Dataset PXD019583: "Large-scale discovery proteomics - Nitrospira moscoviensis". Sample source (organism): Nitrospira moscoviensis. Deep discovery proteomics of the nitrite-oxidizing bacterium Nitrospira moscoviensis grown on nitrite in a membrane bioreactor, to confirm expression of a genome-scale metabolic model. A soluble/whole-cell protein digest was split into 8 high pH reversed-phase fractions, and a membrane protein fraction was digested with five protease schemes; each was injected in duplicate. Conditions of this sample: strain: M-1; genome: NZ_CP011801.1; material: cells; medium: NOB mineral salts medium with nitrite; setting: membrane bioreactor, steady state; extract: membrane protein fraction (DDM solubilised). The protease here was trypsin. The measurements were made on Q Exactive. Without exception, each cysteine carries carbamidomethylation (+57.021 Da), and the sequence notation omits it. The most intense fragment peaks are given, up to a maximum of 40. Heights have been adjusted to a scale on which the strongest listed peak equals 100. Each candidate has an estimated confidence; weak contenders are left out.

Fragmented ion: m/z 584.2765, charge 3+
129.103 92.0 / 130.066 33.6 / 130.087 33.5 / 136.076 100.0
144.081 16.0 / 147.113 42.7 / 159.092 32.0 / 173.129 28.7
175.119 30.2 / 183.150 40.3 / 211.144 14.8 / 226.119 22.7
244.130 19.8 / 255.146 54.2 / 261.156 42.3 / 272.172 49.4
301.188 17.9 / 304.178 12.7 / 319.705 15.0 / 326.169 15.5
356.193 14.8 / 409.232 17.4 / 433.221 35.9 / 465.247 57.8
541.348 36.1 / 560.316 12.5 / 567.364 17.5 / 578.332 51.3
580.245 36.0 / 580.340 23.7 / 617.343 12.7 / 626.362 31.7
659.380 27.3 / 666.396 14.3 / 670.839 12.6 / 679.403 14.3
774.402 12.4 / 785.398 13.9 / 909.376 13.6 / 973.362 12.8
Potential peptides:
- RFEM[Oxidation]YN[Deamidated]DTVLGFNK (95%)
PTMs: oxidation on M4 and deamidation on N6
Monoisotopic mass: 1749.8032 Da
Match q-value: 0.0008
Fragment ions: 147.113 -> y(1), 261.156 -> y(2), 465.247 -> y(4), 578.332 -> y(5), 304.178 -> b(2), 433.221 -> b(3), 129.103 -> y(1)-H2O, 130.087 -> y(1)-NH3, 244.130 -> y(2)-NH3, 144.081 -> b(2)-NH3(2+), 909.376 -> b(7)-CH4SO, 136.076 -> imm(Y)